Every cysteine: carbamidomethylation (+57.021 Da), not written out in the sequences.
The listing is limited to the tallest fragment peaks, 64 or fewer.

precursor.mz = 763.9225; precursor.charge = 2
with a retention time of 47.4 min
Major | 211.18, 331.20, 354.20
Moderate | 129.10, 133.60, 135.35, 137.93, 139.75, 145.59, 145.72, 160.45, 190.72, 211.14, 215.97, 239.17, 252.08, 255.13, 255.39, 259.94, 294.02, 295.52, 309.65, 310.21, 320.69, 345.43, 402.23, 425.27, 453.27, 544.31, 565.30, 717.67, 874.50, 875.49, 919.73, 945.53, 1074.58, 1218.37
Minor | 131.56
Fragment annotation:
y3 +PSK 331.20
y4 +A 402.23
y5 +Y 565.30
y8 +PLV 874.50
y9 +A 945.53
y10 +E 1074.58
b2 +[Delta:H(2)C(2)]-VL 239.17
b3 +D 354.20
b4 +V 453.27
y1-H2O 129.10
a2 211.18
a4 425.27
int PL 211.14
int PLV 310.21
int PLVYA 544.31
Candidates:
- [Delta:H(2)C(2)]-VLDVEAPLVYAPSK - high
Modifications: an acetaldehyde adduct on the N-terminus; Precursor mass error: -5.7 ppm; Share of listed intensity explained: 70%; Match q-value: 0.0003; Protein: Aconitase (Fjoh_1951, A5FII7); Protein's organism: Flavobacterium johnsoniae; Neutral mass: 1525.830 Da

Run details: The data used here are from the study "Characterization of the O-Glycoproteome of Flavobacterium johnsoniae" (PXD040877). Material from Flavobacterium johnsoniae UW101 was analysed. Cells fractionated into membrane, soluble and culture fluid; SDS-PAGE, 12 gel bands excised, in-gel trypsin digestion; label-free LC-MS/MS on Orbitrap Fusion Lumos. Experimental condition: strain: UW101; material: soluble fraction; extract: SDS-PAGE gel bands, trypsin digest. Proteolysis was carried out with trypsin. The data come from Orbitrap Fusion Lumos.